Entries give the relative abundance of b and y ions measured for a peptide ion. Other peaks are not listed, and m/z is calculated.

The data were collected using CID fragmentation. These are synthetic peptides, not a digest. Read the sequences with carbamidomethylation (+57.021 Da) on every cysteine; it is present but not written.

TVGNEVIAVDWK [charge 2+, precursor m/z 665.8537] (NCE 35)
> (201.123,5) "b2"
> (258.145,1) "b3"
> (333.192,26) "y2"
> (372.188,3) "b4"
> (448.219,59) "y3"
> (501.230,9) "b5"
> (537.285,2) "y9 2+"
> (547.287,19) "y4"
> (565.796,3) "y10 2+"
> (600.299,10) "b6"
> (615.330,2) "y11 2+"
> (618.325,46) "y5"
> (713.383,8) "b7"
> (731.409,48) "y6"
> (784.420,6) "b8"
> (830.477,33) "y7"
> (883.488,20) "b9"
> (959.520,12) "y8"
> (998.515,19) "b10"
> (1073.563,7) "y9"
> (1130.584,100) "y10"
> (1184.595,4) "b11"

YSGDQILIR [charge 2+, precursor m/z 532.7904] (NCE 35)
> (175.119,10) "y1"
> (251.103,23) "b2"
> (288.203,20) "y2"
> (401.287,33) "y3"
> (407.743,1) "y7 2+"
> (423.151,13) "b4"
> (451.259,6) "y8 2+"
> (514.371,20) "y4"
> (551.210,5) "b5"
> (642.430,21) "y5"
> (664.294,10) "b6"
> (757.457,8) "y6"
> (777.378,10) "b7"
> (814.478,100) "y7"
> (890.462,14) "b8"
> (901.510,23) "y8"

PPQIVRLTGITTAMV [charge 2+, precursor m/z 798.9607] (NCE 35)
> (249.127,3) "y2"
> (320.164,1) "y3"
> (323.171,5) "b3"
> (421.212,1) "y4"
> (436.255,5) "b4"
> (453.282,4) "b8 2+"
> (481.793,6) "b9 2+"
> (522.259,8) "y5"
> (531.802,2) "y10 2+"
> (535.324,5) "b5"
> (538.335,14) "b10 2+"
> (581.337,6) "y11 2+"
> (588.859,21) "b11 2+"
> (635.343,3) "y6"
> (637.879,3) "y12 2+"
> (639.382,32) "b12 2+"
> (674.901,100) "b13 2+"
> (691.425,18) "b6"
> (692.365,9) "y7"
> (701.908,12) "y13 2+"
> (740.421,81) "b14 2+"
> (750.434,16) "y14 2+"
> (804.509,5) "b7"
> (905.557,14) "b8"
> (906.496,8) "y9"
> (962.578,6) "b9"
> (1062.598,8) "y10"
> (1075.662,46) "b10"
> (1161.666,5) "y11"
> (1176.710,9) "b11"
> (1274.750,4) "y12"
> (1277.758,3) "b12"
> (1348.795,12) "b13"
> (1402.809,4) "y13"
> (1499.861,2) "y14"

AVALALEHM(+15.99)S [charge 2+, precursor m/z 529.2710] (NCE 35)
> (171.113,15) "b2"
> (242.150,39) "b3"
> (253.085,13) "y2"
> (316.639,2) "y5 2+"
> (352.158,2) "y6 2+"
> (355.234,29) "b4"
> (390.144,31) "y3"
> (403.232,8) "b8 2+"
> (408.700,4) "y7 2+"
> (426.271,57) "b5"
> (444.218,29) "y8 2+"
> (476.750,100) "b9 2+"
> (493.752,54) "y9 2+"
> (519.187,48) "y4"
> (539.355,29) "b6"
> (632.271,73) "y5"
> (668.398,31) "b7"
> (703.308,90) "y6"
> (805.457,33) "b8"
> (816.392,35) "y7"
> (887.429,46) "y8"
> (952.492,6) "b9"

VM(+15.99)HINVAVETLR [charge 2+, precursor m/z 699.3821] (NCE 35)
> (247.111,1) "b2"
> (288.203,2) "y2"
> (384.170,7) "b3"
> (389.251,5) "y3"
> (440.739,6) "b8 2+"
> (497.254,10) "b4"
> (518.293,11) "y4"
> (555.784,1) "b10 2+"
> (576.330,100) "y10 2+"
> (611.297,7) "b5"
> (612.326,3) "b11 2+"
> (617.362,11) "y5"
> (649.848,22) "y11 2+"
> (688.399,27) "y6"
> (710.365,9) "b6"
> (781.403,6) "b7"
> (787.467,8) "y7"
> (880.471,8) "b8"
> (901.510,49) "y8"
> (1009.514,5) "b9"
> (1014.594,17) "y9"
> (1110.561,3) "b10"
> (1151.653,19) "y10"
> (1223.645,2) "b11"